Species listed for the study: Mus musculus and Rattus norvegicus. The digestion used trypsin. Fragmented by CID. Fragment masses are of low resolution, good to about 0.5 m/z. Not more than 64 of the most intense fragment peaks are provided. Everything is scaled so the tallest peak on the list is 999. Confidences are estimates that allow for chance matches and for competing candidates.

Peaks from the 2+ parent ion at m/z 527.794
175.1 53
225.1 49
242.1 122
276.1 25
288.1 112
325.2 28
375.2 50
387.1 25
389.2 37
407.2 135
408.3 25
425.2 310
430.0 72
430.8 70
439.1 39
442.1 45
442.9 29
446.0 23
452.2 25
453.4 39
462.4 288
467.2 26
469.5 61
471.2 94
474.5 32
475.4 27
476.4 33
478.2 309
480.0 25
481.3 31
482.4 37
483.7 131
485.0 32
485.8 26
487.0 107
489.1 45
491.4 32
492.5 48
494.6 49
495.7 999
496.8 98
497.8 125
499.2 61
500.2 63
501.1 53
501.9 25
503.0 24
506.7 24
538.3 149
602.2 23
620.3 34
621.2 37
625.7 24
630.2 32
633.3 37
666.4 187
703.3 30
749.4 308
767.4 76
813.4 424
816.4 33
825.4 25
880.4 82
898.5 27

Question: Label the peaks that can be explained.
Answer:
  175.1 y1 +R
  288.1 y2 +L
  425.2 y3 +H
  538.3 y4 +L
  666.4 y5 +Q
  813.4 y6 +M[Oxidation]
  471.2 y7^2 +Q
  242.1 b2 +LQ
  389.2 b3 +M[Oxidation]
  767.4 b6 +QLH
  880.4 b7 +L
  225.1 b2-NH3
  499.2 b4-H2O
  500.2 b4-NH3
  749.4 b6-H2O
  407.2 y3-H2O or y6^2

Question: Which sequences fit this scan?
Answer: LQM[Oxidation]QLHLR, probability 99%

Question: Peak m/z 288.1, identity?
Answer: The annotation at m/z 288.1 is y2, which stands for the last 2 residues (LR), charge 1+.

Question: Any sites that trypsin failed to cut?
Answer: None present.